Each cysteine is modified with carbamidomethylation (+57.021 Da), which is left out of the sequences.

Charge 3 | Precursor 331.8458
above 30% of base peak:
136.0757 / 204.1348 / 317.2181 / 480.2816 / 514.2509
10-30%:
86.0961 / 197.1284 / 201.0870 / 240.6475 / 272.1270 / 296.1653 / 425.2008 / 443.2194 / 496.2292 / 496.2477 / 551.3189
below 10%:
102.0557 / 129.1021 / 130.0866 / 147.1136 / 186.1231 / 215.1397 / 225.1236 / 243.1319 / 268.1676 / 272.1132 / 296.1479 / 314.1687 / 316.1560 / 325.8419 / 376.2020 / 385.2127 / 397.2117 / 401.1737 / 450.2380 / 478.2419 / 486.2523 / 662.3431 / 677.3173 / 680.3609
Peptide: EIAEAYLGK
Reliability: 99%
Mods: none
Explained intensity: 85%
Backbone bonds with an ion: 7 of 8
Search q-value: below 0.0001
Protein: Heat shock cognate 71 kDa protein (HSPA8, P11142)
Species: Homo sapiens
Residues whose order the peaks leave open: E1-I2
Fragment ions: imm L/I = 86.0961, a1 = 102.0557, y1-H2O = 129.1021, y1-NH3 = 130.0866, imm Y = 136.0757, y1 = 147.1136, y2-H2O = 186.1231, int(AE) = 201.0870, y2 = 204.1348, a2 = 215.1397, b2-H2O = 225.1236, y4++ = 240.6475, b2 = 243.1319, b3-H2O = 296.1653, b3 = 314.1687, y3 = 317.2181, parent-H2O+++ = 325.8419, y7++ = 376.2020, b4-H2O = 425.2008, b4 = 443.2194, y4 = 480.2816, a5 = 486.2523, b5-H2O = 496.2477, b5 = 514.2509, y5 = 551.3189, y6-H2O = 662.3431, b6 = 677.3173, y6 = 680.3609

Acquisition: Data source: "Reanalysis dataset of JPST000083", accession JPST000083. The biological source of the sample is Homo sapiens. Sample details: strain: 414C2 induced pluripotent stem cell line; material: cells. Digest: trypsin. For these measurements the instrument was TripleTOF 5600.